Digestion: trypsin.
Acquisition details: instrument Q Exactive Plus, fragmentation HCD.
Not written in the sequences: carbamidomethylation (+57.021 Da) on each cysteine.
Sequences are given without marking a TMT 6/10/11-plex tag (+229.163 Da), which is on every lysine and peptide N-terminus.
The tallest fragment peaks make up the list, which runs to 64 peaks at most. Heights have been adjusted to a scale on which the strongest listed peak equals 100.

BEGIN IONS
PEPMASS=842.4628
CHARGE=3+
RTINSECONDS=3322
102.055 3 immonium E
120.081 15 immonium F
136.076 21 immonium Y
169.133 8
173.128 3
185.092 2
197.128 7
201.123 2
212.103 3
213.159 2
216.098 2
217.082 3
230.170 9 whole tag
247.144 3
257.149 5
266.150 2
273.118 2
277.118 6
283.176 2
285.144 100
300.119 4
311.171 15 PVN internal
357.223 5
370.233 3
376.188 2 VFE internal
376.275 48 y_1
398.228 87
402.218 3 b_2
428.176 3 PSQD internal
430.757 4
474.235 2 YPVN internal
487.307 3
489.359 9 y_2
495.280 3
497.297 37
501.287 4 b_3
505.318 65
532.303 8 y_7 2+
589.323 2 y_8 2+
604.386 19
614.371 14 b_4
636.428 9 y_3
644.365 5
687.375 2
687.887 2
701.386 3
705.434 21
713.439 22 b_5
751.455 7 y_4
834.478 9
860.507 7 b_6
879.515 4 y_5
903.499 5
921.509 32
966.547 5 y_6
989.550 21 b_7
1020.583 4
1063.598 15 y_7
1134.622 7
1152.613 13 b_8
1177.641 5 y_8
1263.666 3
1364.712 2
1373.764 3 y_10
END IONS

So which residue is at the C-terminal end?
K (lysine).

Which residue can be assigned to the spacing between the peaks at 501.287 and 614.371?
Gap of 113.084 observed, consistent with residue mass 113.084 for leucine or isoleucine (L/I).

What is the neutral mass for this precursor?
It comes to 2524.367 Da, via (m/z − 1.00728) × 3.

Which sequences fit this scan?
GDVIVFEYPVNPSQDFIK - firm

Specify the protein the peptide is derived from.
Signal peptidase I (lepB, A0A6P1ZBY3), residues 78 to 95.